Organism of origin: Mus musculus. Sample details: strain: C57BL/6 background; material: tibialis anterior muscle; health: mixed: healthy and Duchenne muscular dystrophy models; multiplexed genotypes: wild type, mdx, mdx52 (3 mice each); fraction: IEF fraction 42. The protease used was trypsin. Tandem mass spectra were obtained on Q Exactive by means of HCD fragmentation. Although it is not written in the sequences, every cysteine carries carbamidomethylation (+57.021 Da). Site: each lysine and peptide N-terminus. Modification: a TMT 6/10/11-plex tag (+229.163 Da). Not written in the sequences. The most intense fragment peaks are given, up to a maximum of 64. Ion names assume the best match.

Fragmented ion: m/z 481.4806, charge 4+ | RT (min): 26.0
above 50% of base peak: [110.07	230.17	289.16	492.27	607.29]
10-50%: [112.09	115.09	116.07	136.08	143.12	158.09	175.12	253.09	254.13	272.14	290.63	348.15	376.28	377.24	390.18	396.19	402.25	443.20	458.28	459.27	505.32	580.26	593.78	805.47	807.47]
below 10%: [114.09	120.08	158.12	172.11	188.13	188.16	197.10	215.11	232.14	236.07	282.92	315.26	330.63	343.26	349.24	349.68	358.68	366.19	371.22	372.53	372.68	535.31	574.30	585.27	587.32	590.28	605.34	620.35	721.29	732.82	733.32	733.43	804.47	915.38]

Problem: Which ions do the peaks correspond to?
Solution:
  175.12 y1+ +R
  232.14 y2+ +G
  289.16 y3+ +G
  402.25 y4+ +I
  459.27 y5+ +G
  574.30 y6+ +D
  590.28 y11++
  377.24 b1+ +F
  492.27 b2+ +D
  607.29 b3+ +D
  372.68 b4++ +H
  593.78 b8++
  396.19 b8+++
  732.82 b10++ +YD
  158.09 y1-NH3+
  215.11 y2-NH3+
  272.14 y3-NH3+
  585.27 b8-NH3++
  349.24 a1+
  253.09 internal-DH
  443.20 internal-GRND
  110.07 immonium H
  112.09 immonium R-NH3
  120.08 immonium F
  136.08 immonium Y
  230.17 intact tag
  733.32 b10++ isotope

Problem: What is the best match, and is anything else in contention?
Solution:
1. FDDHGRNDYDGIGGR, confident